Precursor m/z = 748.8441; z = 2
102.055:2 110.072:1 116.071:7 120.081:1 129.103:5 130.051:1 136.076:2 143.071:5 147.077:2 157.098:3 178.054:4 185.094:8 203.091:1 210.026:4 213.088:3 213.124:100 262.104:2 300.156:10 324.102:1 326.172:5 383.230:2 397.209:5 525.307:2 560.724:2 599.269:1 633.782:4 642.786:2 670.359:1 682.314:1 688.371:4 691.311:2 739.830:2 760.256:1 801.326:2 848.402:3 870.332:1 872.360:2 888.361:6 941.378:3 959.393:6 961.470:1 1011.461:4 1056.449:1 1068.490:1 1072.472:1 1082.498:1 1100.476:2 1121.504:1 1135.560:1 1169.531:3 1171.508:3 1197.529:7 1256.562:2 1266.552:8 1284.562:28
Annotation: [(102.055, "imm. E"), (116.071, "y_1"), (136.076, "imm. Y"), (185.094, "a_2"), (213.088, "b_2"), (213.124, "y_2"), (300.156, "y_3"), (324.102, "internal YC(+57.02)"), (326.172, "b_3"), (397.209, "b_4"), (525.307, "b_5"), (599.269, "b_10^2"), (633.782, "b_11-H2O^2"), (642.786, "b_11^2"), (670.359, "b_6-H2O"), (688.371, "b_6"), (691.311, "b_12^2"), (848.402, "b_7"), (1011.461, "b_8"), (1068.490, "b_9"), (1100.476, "y_9"), (1169.531, "a_10"), (1171.508, "y_10"), (1197.529, "b_10"), (1256.562, "a_11"), (1266.552, "b_11-H2O"), (1284.562, "b_11")]
Call: DPIAKYC(+57.02)YGESPP, 0.99
Calculated monoisotopic mass: 1495.6653 Da | Precursor mass error: +5.6 ppm | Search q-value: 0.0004 | Protein match: SREBP regulating gene protein (SPRING1, Q9H741) | Position in protein: 188-200 | Species: Homo sapiens

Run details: Material from Homo sapiens was analysed. Conditions of this sample: genotype: wild type. Peptides analyzed as is, no protease digest. These spectra were measured on Orbitrap Exploris 480.